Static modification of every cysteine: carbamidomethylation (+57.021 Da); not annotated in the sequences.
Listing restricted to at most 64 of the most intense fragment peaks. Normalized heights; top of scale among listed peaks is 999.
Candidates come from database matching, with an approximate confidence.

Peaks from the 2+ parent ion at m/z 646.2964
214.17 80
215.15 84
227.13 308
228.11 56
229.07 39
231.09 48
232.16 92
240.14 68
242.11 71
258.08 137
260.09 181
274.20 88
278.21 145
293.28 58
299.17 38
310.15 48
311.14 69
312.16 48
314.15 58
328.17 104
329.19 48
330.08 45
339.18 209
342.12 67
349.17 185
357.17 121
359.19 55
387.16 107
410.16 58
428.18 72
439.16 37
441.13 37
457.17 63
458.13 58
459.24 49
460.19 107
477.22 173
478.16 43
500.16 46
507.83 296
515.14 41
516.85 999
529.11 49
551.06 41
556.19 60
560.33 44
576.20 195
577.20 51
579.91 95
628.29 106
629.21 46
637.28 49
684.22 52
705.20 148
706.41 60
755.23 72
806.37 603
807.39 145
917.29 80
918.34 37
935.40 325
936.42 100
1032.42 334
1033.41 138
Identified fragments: 278.21 [y2 +MK]; 349.17 [y3 +A]; 477.22 [y4 +Q]; 576.20 [y5 +V]; 705.20 [y6 +E]; 806.37 [y7 +T]; 935.40 [y8 +E]; 1032.42 [y9 +P]; 516.85 [y9++]; 560.33 [y10++ +S]; 260.09 [b3 +N(+0.98)GS]; 357.17 [b4 +P]; 460.19 [y4-NH3]; 507.83 [y9-H2O++]; 579.91 [y11-H2O++]; 242.11 [b3-H2O]; 339.18 [b4-H2O]; 232.16 [a3]; 637.28 [prec-H2O++]; 478.16 [y4 13C]; 577.20 [y5 13C]; 807.39 [y7 13C]; 936.42 [y8 13C]; 1033.41 [y9 13C]
First choice: N(+0.98)GSPETEVQAMK [near certain]
Modifications: deamidation on N1
Precursor error: +1.6 ppm
Share of listed intensity explained: 64%
Bonds covered: 9 of 11
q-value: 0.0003
Species: Bacillus subtilis
Observed mass: 1290.578 Da

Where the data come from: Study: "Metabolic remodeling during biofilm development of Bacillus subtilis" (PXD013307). Taxonomy: Bacillus subtilis subsp. subtilis NCIB 3610 = ATCC 6051 = DSM 10. Sample conditions: strain: NCIB 3610; material: pellicle biofilm cells; time: 28 h. The digesting enzyme was trypsin. Ions fragmented via HCD. Expect fragment mass errors of up to 0.5 m/z.